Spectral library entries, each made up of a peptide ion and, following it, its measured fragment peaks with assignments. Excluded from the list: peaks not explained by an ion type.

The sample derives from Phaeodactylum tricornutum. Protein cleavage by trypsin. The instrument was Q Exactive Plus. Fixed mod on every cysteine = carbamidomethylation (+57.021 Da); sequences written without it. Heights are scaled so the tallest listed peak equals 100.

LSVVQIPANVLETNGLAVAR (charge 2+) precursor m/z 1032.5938
143.117	4	internal GL-CO
169.097	2	internal PA
171.112	2	internal GL
175.119	9	y1
183.112	3	b2-H2O
183.149	4	internal IP-CO
185.128	3	internal LA
187.107	3	internal SV
200.139	3	internal VQ-CO
201.122	6	b2
211.143	3	internal IP
214.154	3	internal QI-CO
228.134	11	internal VQ
242.148	6	internal QI
268.164	4	internal SVV-H2O
282.180	14	b3-H2O
283.140	2	internal PAN
286.177	3	internal SVV
300.190	7	b3
327.200	5	internal VVQ
341.215	5	internal VQI
371.263	3	a4
382.207	3	internal PANV
396.224	6	internal IPAN
399.261	6	b4
410.239	3	internal QIPA
414.234	5	internal SVVQ
509.304	7	b5-H2O
527.317	7	b5
801.454	4	y8
930.500	5	y9
1043.581	7	y10
1142.637	3	y11
1256.696	2	y12
1407.751	4	y14-NH3
1424.779	100	y14
1537.869	9	y15
1648.878	3	y16-NH3
1665.929	5	y16
Confidence: near certain, 99%

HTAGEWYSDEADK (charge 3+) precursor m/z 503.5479
110.071	46	imm H
129.065	4	internal AG
129.102	56	y1-H2O
130.086	18	y1-NH3
136.075	100	imm Y
147.112	21	y1
155.080	6	internal TA-H2O
159.091	41	imm W
167.092	5	y3++
173.091	4	internal TA
203.065	6	internal SD
239.113	15	b2
262.138	12	y2
332.106	4	internal SDE
333.175	9	y3
367.169	4	b4
444.206	5	y4-H2O
462.216	10	y4
478.201	7	b5-H2O
496.213	18	b5
654.293	4	a6
664.276	33	y6
682.291	11	b6
827.330	7	y7
Confidence: near certain, 99%

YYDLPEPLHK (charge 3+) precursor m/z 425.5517
88.039	5	imm D
102.055	16	imm E
110.071	39	imm H
129.101	24	y1-H2O
130.085	15	y1-NH3
136.075	100	imm Y
147.112	27	y1
266.160	9	y2-H2O
284.170	15	y2
299.137	13	a2
327.131	5	b2
348.199	5	internal PLH
360.702	5	y6++
397.254	4	y3
442.158	20	b3
494.305	21	y4
605.338	16	y5-H2O
720.399	7	y6
Confidence: near certain, 99%